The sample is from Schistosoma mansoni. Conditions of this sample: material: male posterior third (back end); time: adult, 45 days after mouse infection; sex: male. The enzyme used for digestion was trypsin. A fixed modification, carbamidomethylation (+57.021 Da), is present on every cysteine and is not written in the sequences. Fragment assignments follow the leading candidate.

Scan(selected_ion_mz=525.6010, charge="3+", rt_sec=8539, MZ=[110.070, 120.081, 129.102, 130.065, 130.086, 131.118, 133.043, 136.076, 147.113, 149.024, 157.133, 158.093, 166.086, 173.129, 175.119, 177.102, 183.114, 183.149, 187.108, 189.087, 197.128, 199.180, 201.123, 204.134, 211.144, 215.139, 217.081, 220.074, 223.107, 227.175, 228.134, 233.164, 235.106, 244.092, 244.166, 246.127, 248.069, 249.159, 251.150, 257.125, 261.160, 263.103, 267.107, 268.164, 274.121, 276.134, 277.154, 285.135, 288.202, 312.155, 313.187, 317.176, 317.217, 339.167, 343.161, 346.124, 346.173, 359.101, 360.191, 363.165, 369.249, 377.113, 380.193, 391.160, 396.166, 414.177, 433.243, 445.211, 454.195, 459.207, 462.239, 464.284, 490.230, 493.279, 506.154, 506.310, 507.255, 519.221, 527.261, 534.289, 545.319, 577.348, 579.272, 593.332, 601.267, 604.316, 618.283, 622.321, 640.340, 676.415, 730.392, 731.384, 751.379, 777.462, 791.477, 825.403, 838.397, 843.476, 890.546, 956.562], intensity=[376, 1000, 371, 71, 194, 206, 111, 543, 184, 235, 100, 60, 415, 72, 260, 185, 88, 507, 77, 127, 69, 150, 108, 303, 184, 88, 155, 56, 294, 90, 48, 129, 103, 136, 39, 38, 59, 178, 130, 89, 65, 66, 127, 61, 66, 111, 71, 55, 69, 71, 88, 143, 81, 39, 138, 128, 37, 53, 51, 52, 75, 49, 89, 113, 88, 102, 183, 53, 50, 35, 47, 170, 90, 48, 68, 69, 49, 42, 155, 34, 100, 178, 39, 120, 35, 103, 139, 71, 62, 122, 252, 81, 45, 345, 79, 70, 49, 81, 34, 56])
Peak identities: 147.113 (y1); 204.134 (y2); 317.217 (y3); 464.284 (y4); 593.332 (y5); 730.392 (y6); 843.476 (y7); 956.562 (y8); 274.121 (b2); 129.102 (y1-H2O); 130.086 (y1-NH3); 187.108 (y2-NH3); 534.289 (y9-H2O++); 246.127 (a2); 346.124 (internal SEE); 359.101 (internal CSE-H2O); 377.113 (internal CSE); 380.193 (internal LHE); 396.166 (internal HEF-H2O); 414.177 (internal HEF); 459.207 (internal SEEL); 493.279 (internal ELLH); 506.154 (internal CSEE); 527.261 (internal LHEF); 110.070 (H immonium); 120.081 (F immonium); 133.043 (C(cam) immonium)
Possible sequences:
  ICSEELLHEFLGK (confidence 0.99)
Monoisotopic mass: 1573.7810 Da
Precursor mass error: +0.1 ppm
Bond coverage: 9 of 12
Protein's organism: Schistosoma mansoni
Residues whose order the peaks leave open: I1-C2, S3-E5